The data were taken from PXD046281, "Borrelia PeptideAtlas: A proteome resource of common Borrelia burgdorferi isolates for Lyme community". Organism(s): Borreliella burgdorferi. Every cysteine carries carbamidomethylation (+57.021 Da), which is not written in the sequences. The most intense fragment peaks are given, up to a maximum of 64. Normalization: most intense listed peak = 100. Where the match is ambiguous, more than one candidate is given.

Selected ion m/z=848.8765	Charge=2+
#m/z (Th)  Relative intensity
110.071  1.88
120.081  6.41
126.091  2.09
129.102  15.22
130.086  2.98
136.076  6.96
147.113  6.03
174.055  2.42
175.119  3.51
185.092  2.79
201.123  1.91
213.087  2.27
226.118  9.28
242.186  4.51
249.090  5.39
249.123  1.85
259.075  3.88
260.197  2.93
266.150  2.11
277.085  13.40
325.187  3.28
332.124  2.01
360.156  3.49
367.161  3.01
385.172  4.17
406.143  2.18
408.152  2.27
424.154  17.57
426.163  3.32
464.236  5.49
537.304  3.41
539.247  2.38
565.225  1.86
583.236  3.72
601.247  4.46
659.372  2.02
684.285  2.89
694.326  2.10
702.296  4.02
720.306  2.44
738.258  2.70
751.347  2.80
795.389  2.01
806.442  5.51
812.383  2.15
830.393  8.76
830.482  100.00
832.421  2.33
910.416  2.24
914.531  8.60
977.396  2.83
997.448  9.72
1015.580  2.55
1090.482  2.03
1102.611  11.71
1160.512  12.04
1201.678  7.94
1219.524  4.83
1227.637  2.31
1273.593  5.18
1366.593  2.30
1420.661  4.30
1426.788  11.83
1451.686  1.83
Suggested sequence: M[Oxidation]EFLYSDEENYLK - 99%
PTMs: oxidation on M1 | Molecular formula: C76H109N15O27S | Calculated mass: 1695.7338 Da | Precursor error: +2.7 ppm | Backbone bonds with an ion: 9 of 12 | Observed mass: 1695.738 Da | Order not shown by the fragments: M1-E2, N10-Y11
Marked peaks: 147.113 y(1), 260.197 y(2), 537.304 y(4), 795.389 y(6), 910.416 y(7), 997.448 y(8), 1160.512 y(9), 1273.593 y(10), 1420.661 y(11), 277.085 b(2), 424.154 b(3), 129.102 y(1)-H2O, 130.086 y(1)-NH3, 242.186 y(2)-H2O, 213.087 b(2)-CH4SO, 259.075 b(2)-H2O, 360.156 b(3)-CH4SO, 406.143 b(3)-H2O, 249.090 a(2), 120.081 Imm-F, 136.076 Imm-Y